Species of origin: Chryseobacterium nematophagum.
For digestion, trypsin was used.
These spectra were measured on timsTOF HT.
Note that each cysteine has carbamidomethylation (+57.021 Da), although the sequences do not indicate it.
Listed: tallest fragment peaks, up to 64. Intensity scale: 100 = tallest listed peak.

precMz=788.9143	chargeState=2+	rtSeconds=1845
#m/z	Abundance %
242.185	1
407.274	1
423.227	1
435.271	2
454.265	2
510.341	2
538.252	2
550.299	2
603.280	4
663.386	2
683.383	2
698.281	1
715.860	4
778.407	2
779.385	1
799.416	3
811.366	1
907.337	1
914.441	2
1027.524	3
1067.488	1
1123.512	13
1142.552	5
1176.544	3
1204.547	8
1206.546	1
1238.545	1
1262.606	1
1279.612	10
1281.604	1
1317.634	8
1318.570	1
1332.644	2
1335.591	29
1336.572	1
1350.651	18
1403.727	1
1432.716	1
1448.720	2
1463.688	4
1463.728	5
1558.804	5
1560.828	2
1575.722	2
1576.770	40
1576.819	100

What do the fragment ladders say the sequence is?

The precursor ion at m/z 788.9143 carries charge 2+, so its neutral mass is 1575.814 Da.

With water plus a proton (19.018) as the starting point, the y ladder from the C-terminus reads:
y? 510.341: +491.323 = unidentified residues
y? 799.416: +289.075 = tentatively C(+57.02) + E, order unknown
y? 914.441: +115.025 = D
y? 1027.524: +113.083 = L/I
y? 1142.552: +115.028 = D
y? 1279.612: +137.060 = H
y? 1350.651: +71.039 = A
y? 1463.728: +113.077 = L/I
Beyond the last y ion, up to the whole peptide (MH+): 113.09 = L/I

b ladder as read from the N-terminus, with a proton (1.007) as the base:
b? 435.271: +434.264 = unidentified residues
b? 550.299: +115.028 = D
b? 663.386: +113.087 = L/I
b? 778.407: +115.021 = D
b? 1067.488: +289.081 = tentatively C(+57.02) + E, order unknown
b? 1204.547: +137.059 = H
b? 1317.634: +113.087 = L/I
Last b -> MH+ - H2O (whole peptide): 241.18 = tentatively K + L/I, order unknown

Combined: LLAHDLD<289.081>HL<241.18>. These steps give only the mass of each gap. Leu and Ile weigh the same, so both are written L.

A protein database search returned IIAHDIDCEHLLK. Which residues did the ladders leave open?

289.081: C(cam)E, 289.073 by calculation
241.18: LK, 241.179 by calculation
Whole peptide: calculated 1575.808 Da, measured 1575.814.

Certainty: firm, 99%
Identified fragments:
242.185 → y2-H2O
407.274 → a4
435.271 → b4
510.341 → y4
550.299 → b5
663.386 → b6
715.860 → b12++
778.407 → b7
799.416 → y6
914.441 → y7
1027.524 → y8
1067.488 → b9
1142.552 → y9
1176.544 → a10
1204.547 → b10
1279.612 → y10
1317.634 → b11
1332.644 → y11-H2O
1350.651 → y11
1463.728 → y12
1576.819 → parent